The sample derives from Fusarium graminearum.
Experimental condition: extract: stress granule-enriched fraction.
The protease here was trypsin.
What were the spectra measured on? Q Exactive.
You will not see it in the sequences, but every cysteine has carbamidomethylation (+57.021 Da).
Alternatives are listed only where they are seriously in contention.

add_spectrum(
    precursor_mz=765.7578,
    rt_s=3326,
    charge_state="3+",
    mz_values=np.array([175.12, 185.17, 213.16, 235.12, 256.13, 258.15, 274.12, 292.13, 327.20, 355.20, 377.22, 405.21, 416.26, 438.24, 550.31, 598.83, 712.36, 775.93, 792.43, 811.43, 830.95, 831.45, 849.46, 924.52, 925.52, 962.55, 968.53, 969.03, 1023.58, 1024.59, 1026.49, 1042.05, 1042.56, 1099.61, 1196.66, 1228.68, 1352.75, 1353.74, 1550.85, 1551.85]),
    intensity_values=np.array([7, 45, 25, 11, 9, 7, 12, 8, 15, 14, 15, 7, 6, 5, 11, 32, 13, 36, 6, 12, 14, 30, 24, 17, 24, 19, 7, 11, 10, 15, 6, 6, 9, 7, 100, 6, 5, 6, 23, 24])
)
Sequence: VIFSGIQPTGVPHLGNYVGALR [99%]
PTMs: none
Mass error: -0.9 ppm
Intensity explained: 80%
Cleavages seen: 11 of 21
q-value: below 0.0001
Organism: Gibberella zeae
Neutral mass: 2294.252 Da
Residues whose order the peaks leave open: V1-I2, S4-Q7, P8-T9, G10-V11, G15-V18, A20-L21
Peak assignments:
ion	m/z
b_12	1196.66
a_2	185.17
y_15^2+	775.93
y_11^2+	598.83
y_16-NH3^2+	831.45
b_2	213.16
b_9-H2O	925.52
y_15 isotope	1551.85
y_8	849.46
y_15	1550.85
y_9	962.55
y_16-H2O^2+	830.95
int. PTGV	355.20
int. FSG-H2O	274.12
y_10^2+	550.31
int. PH	235.12
b_19^2+	969.03
int. PTG	256.13
int. FSG	292.13
b_11	1099.61
int. IFSG	405.21
y_1	175.12
int. SGI	258.15
y_19^2+	968.53
y_4	416.26
y_20^2+	1042.05
y_13	1352.75